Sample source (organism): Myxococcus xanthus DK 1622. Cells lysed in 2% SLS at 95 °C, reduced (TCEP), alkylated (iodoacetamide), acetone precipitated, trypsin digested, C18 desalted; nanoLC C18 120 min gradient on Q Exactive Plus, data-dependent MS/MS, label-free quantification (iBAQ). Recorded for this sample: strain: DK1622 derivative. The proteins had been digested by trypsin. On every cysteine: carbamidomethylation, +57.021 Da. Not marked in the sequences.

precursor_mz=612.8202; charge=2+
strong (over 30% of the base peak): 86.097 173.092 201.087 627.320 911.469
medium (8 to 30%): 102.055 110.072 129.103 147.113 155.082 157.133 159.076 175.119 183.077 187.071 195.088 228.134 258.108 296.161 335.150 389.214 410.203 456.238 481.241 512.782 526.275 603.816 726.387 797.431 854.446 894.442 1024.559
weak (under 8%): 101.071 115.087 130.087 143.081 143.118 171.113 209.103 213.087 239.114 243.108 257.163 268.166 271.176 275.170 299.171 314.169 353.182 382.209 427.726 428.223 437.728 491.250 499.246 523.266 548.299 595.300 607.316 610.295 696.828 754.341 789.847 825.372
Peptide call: EALGGAVTHNQK
Confidence: confident
Alternative assignments: none
Formula: C51H85N17O18
Monoisotopic mass: 1223.6258 Da
Precursor mass error: -0.0 ppm
Explained intensity: 81%
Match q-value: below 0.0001
Protein: Propionyl-CoA carboxylase beta chain (pccB, Q1DDA0)
Residues: 215-226
Organism: Myxococcus xanthus
Measured neutral mass: 1223.626 Da
What each peak is:
m/z 147.113: y1
m/z 275.170: y2
m/z 389.214: y3
m/z 526.275: y4
m/z 627.320: y5
m/z 726.387: y6
m/z 797.431: y7
m/z 854.446: y8
m/z 427.726: y8^2+
m/z 911.469: y9
m/z 456.238: y9^2+
m/z 1024.559: y10
m/z 512.782: y10^2+
m/z 548.299: y11^2+
m/z 201.087: b2
m/z 314.169: b3
m/z 499.246: b6
m/z 129.103: y1-H2O
m/z 130.087: y1-NH3
m/z 257.163: y2-H2O
m/z 610.295: y5-NH3
m/z 894.442: y9-NH3
m/z 183.077: b2-H2O
m/z 296.161: b3-H2O
m/z 353.182: b4-H2O
m/z 410.203: b5-H2O
m/z 481.241: b6-H2O
m/z 102.055: a1
m/z 173.092: a2
m/z 603.816: precursor-H2O^2+
m/z 143.118: int. LG-CO
m/z 171.113: int. LG
m/z 228.134: int. LGG
m/z 239.114: int. TH
m/z 243.108: int. NQ
m/z 299.171: int. ALGG
m/z 86.097: immonium L/I
m/z 101.071: immonium Q
m/z 110.072: immonium H